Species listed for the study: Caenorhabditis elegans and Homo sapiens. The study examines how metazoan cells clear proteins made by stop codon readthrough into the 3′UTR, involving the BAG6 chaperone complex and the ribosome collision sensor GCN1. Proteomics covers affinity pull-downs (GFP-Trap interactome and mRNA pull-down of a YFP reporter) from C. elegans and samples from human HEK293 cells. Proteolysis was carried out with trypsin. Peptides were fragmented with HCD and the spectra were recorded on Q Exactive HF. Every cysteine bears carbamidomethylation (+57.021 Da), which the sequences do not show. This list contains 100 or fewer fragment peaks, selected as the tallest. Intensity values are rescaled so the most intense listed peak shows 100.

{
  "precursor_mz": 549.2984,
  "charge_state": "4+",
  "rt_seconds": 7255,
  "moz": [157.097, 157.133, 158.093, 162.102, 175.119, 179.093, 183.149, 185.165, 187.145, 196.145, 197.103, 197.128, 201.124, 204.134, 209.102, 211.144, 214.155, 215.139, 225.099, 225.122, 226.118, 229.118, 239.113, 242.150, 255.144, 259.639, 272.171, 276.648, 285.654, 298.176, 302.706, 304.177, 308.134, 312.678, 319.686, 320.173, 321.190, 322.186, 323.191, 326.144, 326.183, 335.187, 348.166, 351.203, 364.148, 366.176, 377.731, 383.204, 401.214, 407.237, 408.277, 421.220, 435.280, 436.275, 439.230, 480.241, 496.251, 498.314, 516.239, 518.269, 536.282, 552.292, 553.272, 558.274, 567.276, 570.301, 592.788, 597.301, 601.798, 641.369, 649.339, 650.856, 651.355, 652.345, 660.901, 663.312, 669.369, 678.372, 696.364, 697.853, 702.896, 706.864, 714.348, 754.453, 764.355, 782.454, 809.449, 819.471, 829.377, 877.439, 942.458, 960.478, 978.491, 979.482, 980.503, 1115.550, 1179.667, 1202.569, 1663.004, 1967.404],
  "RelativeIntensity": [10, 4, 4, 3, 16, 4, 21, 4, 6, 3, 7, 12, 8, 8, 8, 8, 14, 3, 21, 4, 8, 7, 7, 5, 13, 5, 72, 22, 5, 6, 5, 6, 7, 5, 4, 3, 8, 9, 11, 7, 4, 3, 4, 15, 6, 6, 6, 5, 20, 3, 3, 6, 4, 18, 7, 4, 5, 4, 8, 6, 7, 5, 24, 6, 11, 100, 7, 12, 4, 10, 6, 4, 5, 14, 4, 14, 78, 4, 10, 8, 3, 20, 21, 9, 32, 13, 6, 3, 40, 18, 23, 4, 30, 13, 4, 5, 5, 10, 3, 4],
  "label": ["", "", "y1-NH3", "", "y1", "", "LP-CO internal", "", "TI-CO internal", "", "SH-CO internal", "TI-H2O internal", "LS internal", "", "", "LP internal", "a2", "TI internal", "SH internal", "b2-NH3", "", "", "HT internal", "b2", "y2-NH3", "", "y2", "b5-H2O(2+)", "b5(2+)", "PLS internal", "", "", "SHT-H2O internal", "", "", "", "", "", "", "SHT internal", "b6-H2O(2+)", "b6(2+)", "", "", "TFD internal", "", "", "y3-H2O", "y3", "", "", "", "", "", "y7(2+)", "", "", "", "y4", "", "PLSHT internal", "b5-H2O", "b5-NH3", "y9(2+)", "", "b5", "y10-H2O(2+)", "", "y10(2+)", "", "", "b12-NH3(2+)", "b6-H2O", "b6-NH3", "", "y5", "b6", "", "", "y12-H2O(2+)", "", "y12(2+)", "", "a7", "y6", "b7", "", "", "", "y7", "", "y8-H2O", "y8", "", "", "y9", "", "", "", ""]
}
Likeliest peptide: QLRGDVLPLSHTITFDEPR
Estimated confidence: confident, 99%
Modified residues: none
Elemental formula: C97H156N28O30
Calculated monoisotopic mass: 2193.1542 Da
Error: +4.7 ppm
Intensity explained: 65%
Backbone bonds with an ion: 14 of 18
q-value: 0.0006
Organism: Caenorhabditis elegans
Neutral mass: 2193.164 Da
Residues the ladder does not order: Q1-L2, R3-D5, P8-L9